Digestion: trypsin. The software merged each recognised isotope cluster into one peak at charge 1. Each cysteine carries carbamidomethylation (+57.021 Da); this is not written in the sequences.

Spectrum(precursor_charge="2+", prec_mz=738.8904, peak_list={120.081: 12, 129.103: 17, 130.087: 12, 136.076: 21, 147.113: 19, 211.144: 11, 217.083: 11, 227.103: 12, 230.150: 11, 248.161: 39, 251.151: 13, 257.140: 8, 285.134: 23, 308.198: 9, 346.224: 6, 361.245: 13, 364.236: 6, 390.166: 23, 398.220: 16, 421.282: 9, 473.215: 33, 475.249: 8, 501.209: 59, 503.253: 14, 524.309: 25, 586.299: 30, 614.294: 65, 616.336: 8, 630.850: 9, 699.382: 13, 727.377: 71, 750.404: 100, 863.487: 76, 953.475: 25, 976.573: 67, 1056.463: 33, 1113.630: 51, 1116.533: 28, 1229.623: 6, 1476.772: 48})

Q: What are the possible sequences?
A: TDFHLLPEYLTK
Conf.: 0.99
Other contenders: none in contention

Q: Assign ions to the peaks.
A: 120.081 Imm-F, 129.103 y1-H2O, 130.087 y1-NH3, 136.076 Imm-Y, 147.113 y1, 211.144 int(LP), 217.083 b2, 227.103 int(PE), 230.150 y2-H2O, 248.161 y2, 251.151 int(HL), 257.140 int(FH-CO), 285.134 int(FH), 361.245 y3, 364.236 int(HLL), 390.166 int(PEY), 398.220 int(FHL), 473.215 a4, 501.209 b4, 503.253 int(LPEY), 524.309 y4, 586.299 a5, 614.294 b5, 630.850 y10^2+, 699.382 a6, 727.377 b6, 750.404 y6, 863.487 y7, 953.475 b8, 976.573 y8, 1113.630 y9, 1116.533 b9, 1229.623 b10, 1476.772 parent

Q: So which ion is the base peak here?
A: Peak m/z 750.404 -> y6: the last 6 residues (PEYLTK), charge 1+.

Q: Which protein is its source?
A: Synaptobrevin homolog YKT6 (LOC113495661, A0A7E5VQ72, Trichoplusia ni), residues 119 to 130.